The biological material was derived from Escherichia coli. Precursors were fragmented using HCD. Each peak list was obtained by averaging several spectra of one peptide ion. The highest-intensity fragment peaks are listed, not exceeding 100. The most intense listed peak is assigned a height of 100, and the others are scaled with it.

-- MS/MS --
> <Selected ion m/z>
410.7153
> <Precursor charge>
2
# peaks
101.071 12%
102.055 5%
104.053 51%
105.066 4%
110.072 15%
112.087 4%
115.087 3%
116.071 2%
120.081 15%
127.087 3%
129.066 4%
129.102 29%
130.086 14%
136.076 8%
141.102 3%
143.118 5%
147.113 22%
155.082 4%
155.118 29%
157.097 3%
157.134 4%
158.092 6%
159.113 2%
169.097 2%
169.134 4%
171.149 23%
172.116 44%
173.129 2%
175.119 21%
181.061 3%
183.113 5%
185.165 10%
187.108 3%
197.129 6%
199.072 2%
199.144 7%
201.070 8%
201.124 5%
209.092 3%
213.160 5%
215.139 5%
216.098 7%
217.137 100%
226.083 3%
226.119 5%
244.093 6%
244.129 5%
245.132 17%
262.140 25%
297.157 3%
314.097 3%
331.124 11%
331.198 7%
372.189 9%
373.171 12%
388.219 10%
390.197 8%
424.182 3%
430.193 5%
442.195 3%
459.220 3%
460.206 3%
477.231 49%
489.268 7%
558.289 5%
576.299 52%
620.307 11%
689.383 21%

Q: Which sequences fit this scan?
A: MLVSQDK
Confidence in the match: secure, 99%
Lower-ranked matches: none found

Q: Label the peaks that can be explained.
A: 217.14 [a2], 576.30 [y5], 104.05 [imm. M], 477.23 [y4], 129.10 [y1-H2O], 262.14 [y2], 147.11 [y1], 689.38 [y6], 245.13 [b2], 130.09 [y1-NH3], 373.17 [y3-NH3], 101.07 [imm. Q], 331.12 [internal-SQD], 185.17 [internal-LV-CO], 372.19 [y3-H2O], 390.20 [y3], 216.10 [internal-SQ], 244.09 [internal-QD], 430.19 [internal-VSQD], 213.16 [internal-LV], 558.29 [y5-H2O], 244.13 [y2-H2O], 459.22 [y4-H2O], 460.21 [y4-NH3], 187.11 [internal-VS], 169.10 [internal-VS-H2O], 159.11 [internal-VS-CO]

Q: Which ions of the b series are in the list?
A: b2.

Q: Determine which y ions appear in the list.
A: y1, y2, y3, y4, y5 and y6.

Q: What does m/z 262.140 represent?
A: m/z 262.140 is identified as y2, representing the last 2 residues (DK), charge 1+.